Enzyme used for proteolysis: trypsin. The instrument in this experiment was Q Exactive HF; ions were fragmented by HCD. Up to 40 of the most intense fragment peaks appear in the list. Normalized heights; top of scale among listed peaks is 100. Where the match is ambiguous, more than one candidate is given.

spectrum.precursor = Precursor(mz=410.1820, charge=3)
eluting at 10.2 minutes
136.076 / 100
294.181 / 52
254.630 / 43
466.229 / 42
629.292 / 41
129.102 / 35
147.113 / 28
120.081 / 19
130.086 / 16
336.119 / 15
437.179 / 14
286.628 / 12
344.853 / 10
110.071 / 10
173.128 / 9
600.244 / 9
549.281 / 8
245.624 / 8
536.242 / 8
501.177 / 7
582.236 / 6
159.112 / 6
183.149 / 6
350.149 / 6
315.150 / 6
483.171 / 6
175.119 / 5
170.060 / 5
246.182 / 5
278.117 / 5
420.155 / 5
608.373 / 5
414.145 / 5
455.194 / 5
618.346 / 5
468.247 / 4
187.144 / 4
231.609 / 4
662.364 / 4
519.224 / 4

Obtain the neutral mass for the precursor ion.
The calculation (m/z − 1.00728) × 3 returns 1227.524 Da.

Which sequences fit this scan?
M[+15.9949]EHSVYGDFK
Conf.: 99%

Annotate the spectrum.
immonium Y: 136.076
y(2): 294.181
y(4): 466.229
y(5): 629.292
y(1)-H2O: 129.102
y(1): 147.113
immonium F: 120.081
y(1)-NH3: 130.086
internal-YGD: 336.119
b(4)-CH4SO: 437.179
immonium H: 110.071
b(5): 600.244
b(4): 501.177
b(5)-H2O: 582.236
y(5)^2+: 315.150
b(3): 414.145

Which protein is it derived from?
Glycine N-methyltransferase (gnmt, A0A8D3E431), residues 265 to 274 (not unique: other genes encoding it, 2).